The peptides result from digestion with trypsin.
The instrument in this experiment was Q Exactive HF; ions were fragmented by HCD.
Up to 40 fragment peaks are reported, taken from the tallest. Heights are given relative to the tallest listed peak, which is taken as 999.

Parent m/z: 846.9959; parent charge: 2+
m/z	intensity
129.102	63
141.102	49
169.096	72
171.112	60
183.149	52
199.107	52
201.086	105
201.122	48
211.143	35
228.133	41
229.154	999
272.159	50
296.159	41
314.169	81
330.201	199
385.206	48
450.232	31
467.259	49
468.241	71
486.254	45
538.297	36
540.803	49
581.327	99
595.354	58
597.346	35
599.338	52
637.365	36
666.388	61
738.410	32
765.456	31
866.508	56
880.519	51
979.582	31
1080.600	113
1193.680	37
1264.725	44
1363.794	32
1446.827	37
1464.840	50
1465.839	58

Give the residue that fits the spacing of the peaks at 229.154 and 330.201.
The two peaks differ by 101.047; this matches threonine (T), residue mass 101.048.

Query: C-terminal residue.
Leucine or isoleucine, L/I.

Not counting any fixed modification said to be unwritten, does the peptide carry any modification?
No, none to report.

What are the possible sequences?
1) EALATLKPQAGIAVTPI (prob. 0.99)

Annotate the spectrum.
- 171.11: int GI
- 199.11: int TP
- 201.09: b2
- 201.12: int VT
- 211.14: y2-H2O
- 229.15: y2
- 272.16: int AVT
- 296.16: b3-H2O
- 314.17: b3
- 330.20: y3
- 385.21: b4
- 467.26: int PQAGI
- 468.24: b5-H2O
- 486.25: b5
- 538.30: int PQAGIA
- 540.80: b11++
- 581.33: b6-H2O
- 597.35: b12++
- 599.34: b6
- 1080.60: b11
- 1193.68: b12
- 1264.73: b13
- 1363.79: b14
- 1446.83: b15-H2O
- 1464.84: b15
- 1465.84: b15 M+1